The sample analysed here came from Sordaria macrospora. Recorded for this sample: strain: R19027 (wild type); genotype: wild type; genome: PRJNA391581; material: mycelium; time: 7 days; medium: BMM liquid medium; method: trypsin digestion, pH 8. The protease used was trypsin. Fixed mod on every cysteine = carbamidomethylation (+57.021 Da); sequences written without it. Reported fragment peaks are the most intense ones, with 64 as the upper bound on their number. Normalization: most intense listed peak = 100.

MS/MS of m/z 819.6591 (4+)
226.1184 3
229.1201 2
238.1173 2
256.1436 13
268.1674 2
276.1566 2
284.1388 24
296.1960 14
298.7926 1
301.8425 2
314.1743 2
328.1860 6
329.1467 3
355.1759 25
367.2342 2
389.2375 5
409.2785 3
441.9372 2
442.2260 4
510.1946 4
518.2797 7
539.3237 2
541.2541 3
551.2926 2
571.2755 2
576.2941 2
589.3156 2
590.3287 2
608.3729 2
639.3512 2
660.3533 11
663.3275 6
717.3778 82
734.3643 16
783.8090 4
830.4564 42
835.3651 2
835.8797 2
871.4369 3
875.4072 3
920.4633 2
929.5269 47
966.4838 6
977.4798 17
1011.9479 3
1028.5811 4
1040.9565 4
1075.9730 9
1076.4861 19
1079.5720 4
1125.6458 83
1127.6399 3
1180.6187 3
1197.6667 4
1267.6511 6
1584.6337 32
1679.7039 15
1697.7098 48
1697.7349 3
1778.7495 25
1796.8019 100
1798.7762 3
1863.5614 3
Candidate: EGEGHTAEDGRDCLGIVPWAPVVLGAAELEK [90%]
PTMs: only the fixed ones; Elemental formula: C142H223N39O48S; Cleavages seen: 13 of 30; Taxon: Sordaria macrospora
Identified fragments: y(11) (1125.6458), y(7) (717.3778), b(16) (1697.7098), y(9) (929.5269), y(8) (830.4564), b(15) (1584.6337), int PWA (355.1759), b(17)-18 (1778.7495), int PW (284.1388), b(16)-18 (1679.7039), int PVV (296.1960), int PW-28 (256.1436), y(6) (660.3533), b(20)^2+ (1075.9730), y(4) (518.2797), y(3) (389.2375), y(10) (1028.5811), b(5) (510.1946), b(15)-18^2+ (783.8090), int PVVL (409.2785), int GAAE (329.1467), y(5) (589.3156), y(2) (276.1566), y(12)-17^2+ (590.3287), int PWAPV (551.2926), int GIVP (367.2342)